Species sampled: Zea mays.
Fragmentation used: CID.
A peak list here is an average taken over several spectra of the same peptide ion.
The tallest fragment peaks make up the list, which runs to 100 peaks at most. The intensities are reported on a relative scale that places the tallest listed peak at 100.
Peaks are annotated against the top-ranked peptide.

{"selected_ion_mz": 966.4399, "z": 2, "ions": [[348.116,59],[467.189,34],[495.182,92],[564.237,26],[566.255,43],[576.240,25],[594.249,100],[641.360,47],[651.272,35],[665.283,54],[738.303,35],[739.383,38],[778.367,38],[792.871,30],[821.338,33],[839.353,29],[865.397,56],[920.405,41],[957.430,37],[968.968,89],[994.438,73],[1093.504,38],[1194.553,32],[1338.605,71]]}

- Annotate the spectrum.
  564.237 y4, 665.283 y5 +T, 778.367 y6 +L, 865.397 y7 +S, 994.438 y8 +E, 1093.504 y9 +V, 1194.553 y10 +T, 1338.605 y12 +GS, 792.871 y14 2+ +FV, 348.116 b3 +SME, 495.182 b4 +F, 594.249 b5 +V, 651.272 b6 +G, 738.303 b7 +S, 839.353 b8 +T, 576.240 b5-H2O, 821.338 b8-H2O, 920.405 b9-H2O, 467.189 a4, 566.255 a5, 957.430 p-H2O 2+

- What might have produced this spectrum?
  1. SMEFVGSTVESLTMEER	very high, 99%

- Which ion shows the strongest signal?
  m/z 594.249 corresponds to b5, i.e. the first 5 residues (SMEFV), charge 1+.

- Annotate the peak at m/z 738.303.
  What appears at m/z 738.303 is b7, namely the first 7 residues (SMEFVGS), charge 1+.

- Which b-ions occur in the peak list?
  b3, b4, b5, b6, b7 and b8.